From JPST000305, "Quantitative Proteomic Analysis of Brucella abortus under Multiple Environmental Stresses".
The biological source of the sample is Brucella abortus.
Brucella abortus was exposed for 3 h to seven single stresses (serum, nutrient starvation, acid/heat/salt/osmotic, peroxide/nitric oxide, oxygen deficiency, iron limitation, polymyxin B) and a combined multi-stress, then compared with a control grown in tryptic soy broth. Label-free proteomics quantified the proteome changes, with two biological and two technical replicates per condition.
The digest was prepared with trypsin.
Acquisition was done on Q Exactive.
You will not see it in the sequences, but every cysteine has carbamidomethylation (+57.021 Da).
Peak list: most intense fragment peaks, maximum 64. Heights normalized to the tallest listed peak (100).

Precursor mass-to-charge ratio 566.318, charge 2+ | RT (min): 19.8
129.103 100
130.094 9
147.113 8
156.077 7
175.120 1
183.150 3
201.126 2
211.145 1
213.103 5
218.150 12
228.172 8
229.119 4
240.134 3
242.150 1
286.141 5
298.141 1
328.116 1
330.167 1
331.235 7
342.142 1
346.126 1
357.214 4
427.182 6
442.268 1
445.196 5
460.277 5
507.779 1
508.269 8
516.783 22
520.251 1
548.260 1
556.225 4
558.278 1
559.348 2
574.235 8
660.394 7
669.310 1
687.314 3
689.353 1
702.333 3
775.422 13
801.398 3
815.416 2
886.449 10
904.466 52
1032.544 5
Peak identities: y1-H2O+ (129.10), y8+ (904.47), y9++ (516.78), y7+ (775.42), y2+ (218.15), y8-H2O+ (886.45), y1+ (147.11), b2+ (228.17), y9-NH3++ (508.27), y3+ (331.24), y6+ (660.39), y4+ (460.28), internal EDTV (445.20), b3+ (357.21), internal VE (229.12), b7+ (801.40), y2-NH3+ (201.13), y5+ (559.35), internal EDT-H2O (328.12), internal EDT (346.13), b2-NH3+ (211.15), y4-H2O+ (442.27), internal TVE (330.17), y9-H2O++ (507.78)
Likeliest peptide: VKEDTVEIAK - 99%
Modifications: none
Elemental formula: C49H86N12O18
Bonds covered: 9 of 9
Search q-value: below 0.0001
Protein: Translation initiation factor IF-3 (infC, P0A3L0)
Residues: 150-159
Precursor neutral mass: 1130.621 Da